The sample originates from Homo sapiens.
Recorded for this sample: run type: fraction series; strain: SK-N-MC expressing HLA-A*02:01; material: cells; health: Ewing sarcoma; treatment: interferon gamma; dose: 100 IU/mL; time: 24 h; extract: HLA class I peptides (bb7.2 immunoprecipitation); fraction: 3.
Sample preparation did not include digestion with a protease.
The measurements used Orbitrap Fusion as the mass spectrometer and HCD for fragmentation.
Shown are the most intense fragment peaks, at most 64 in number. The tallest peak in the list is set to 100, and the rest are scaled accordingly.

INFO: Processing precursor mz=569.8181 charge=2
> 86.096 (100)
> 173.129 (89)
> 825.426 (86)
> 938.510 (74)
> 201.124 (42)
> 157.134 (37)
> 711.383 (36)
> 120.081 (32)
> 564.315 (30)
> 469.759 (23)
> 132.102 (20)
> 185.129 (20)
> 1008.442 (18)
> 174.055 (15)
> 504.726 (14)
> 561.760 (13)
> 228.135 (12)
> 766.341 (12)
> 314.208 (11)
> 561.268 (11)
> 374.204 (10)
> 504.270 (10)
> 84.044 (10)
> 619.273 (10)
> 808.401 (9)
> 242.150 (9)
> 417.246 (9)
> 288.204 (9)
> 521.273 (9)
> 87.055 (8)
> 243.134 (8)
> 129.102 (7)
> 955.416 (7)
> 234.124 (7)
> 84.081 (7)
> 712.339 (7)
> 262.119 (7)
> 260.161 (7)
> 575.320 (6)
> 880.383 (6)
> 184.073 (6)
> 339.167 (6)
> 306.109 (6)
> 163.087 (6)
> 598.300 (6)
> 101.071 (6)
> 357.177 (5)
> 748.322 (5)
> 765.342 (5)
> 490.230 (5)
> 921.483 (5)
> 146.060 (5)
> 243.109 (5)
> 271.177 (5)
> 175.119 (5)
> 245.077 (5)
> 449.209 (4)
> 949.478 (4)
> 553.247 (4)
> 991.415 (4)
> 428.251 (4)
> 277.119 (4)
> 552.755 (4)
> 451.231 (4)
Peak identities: 84.044 (imm. E-H2O), 86.096 (imm. L/I), 87.055 (imm. N), 120.081 (imm. F), 132.102 (y1), 173.129 (a2), 201.124 (b2), 228.135 (internal IN), 234.124 (internal NF-CO), 262.119 (internal NF), 271.177 (y2-NH3), 277.119 (internal FE), 288.204 (y2), 314.208 (b3), 417.246 (y3), 428.251 (b4), 469.759 (y7^2+), 504.270 (b8^2+), 564.315 (y4), 575.320 (b5), 711.383 (y5), 808.401 (y6-NH3), 825.426 (y6), 921.483 (y7-NH3), 938.510 (y7)
Plausible peptides:
1) SIINFFERL, 99%
Modified residues: none; Molecular formula: C54H83N13O14; Precursor error: +3.0 ppm; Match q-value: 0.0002; Taxon: Homo sapiens; Order not fixed by the main ion series: S1-I2